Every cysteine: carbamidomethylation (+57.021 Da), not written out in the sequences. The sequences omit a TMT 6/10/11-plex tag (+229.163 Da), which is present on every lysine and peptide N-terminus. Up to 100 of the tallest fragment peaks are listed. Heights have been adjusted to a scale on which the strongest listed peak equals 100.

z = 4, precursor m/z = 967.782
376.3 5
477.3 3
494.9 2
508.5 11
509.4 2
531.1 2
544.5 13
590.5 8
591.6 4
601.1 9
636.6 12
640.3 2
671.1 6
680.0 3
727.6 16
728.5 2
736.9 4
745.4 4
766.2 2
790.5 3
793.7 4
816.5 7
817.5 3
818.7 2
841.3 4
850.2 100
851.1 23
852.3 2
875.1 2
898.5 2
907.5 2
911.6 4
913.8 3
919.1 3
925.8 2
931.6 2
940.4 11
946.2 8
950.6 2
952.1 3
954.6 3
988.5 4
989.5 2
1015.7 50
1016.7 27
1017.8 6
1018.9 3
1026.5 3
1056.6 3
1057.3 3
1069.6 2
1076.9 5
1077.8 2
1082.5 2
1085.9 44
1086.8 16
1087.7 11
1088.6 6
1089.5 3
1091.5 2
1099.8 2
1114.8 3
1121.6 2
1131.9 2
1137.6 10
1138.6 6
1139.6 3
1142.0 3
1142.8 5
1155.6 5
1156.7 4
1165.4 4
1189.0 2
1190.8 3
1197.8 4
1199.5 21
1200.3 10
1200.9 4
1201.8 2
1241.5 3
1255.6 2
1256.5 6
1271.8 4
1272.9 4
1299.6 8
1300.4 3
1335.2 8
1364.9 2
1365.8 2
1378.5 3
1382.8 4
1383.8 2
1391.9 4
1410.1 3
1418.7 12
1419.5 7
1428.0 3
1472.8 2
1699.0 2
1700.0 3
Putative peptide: EATTLAN[+0.9840]GVLASLNLPAAIEDVSGDTVPQSILTK [95%]
Calculated mass: 3867.1134 Da
Matched intensity: 54%
Bond coverage: 15 of 33
Protein: Programmed cell death 6-interacting protein (Pdcd6ip, Q9QZA2)
Protein positions: 392-425
Measured neutral mass: 3867.099 Da
Ions assigned:
850.2  b(15)²⁺
1015.7  y(7)
1085.9  y(19)²⁺
1016.7  y(7) isotope
1199.5  y(21)²⁺
544.5  b(9)²⁺
1418.7  b(27)-H2O²⁺ or b(27)-NH3²⁺
636.6  b(11)²⁺
508.5  y(7)²⁺
601.1  b(10)²⁺
1299.6  y(23)²⁺
590.5  y(3)
816.5  b(6)
376.3  y(1)
745.4  b(5)
988.5  b(8)
1271.8  b(11)
591.6  y(3) isotope
817.5  b(6) isotope
477.3  y(2)
790.5  y(5)
1700.0  b(15) isotope
1114.8  y(8)
1699.0  b(15)
1069.6  b(9)-H2O
989.5  b(8) isotope
931.6  b(7)

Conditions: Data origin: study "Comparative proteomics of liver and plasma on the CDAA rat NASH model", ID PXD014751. Source organism: Rattus norvegicus. The sample: strain: Han Wistar (RjHan:WI); time: 12 weeks on diet; diet: CDAA and CSAA animals mixed in one TMT plex. Cleavage enzyme: trypsin. The peptide ions were fragmented by CID; the mass spectrometer was Orbitrap Fusion Lumos. The fragment scans are low resolution (about ±0.5 m/z).